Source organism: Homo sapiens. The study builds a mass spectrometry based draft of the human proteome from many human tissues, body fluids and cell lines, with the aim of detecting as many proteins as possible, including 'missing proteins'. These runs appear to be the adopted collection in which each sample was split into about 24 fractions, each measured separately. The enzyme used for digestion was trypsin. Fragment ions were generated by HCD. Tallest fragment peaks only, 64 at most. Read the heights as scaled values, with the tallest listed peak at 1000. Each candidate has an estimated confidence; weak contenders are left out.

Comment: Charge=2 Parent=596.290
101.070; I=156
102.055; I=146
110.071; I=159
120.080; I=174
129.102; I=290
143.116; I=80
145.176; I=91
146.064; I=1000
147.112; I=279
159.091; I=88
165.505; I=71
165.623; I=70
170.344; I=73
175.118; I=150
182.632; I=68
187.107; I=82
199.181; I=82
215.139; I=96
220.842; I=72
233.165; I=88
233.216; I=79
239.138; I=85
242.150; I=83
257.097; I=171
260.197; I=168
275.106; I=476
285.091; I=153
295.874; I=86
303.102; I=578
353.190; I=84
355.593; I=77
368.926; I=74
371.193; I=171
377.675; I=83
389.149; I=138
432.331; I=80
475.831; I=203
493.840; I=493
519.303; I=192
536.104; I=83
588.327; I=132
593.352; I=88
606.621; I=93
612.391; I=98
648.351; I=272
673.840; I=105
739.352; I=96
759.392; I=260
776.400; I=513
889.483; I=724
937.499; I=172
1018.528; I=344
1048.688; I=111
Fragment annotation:
146.064,a1
889.483,y7
303.102,b2
776.400,y6
275.106,a2
1018.528,y8
129.102,y1-18
147.112,y1
648.351,y5
519.303,y4
371.193,internal EIQ
260.197,y2
101.070,immonium Q
285.091,b2-18
102.055,immonium E
389.149,internal QEM
242.150,internal IQ
Interpretation: (ac)-MEIQEMQLK (tentative); or (ac)-MELQEMQLK (tentative)
The I/L forms fit the peaks equally well.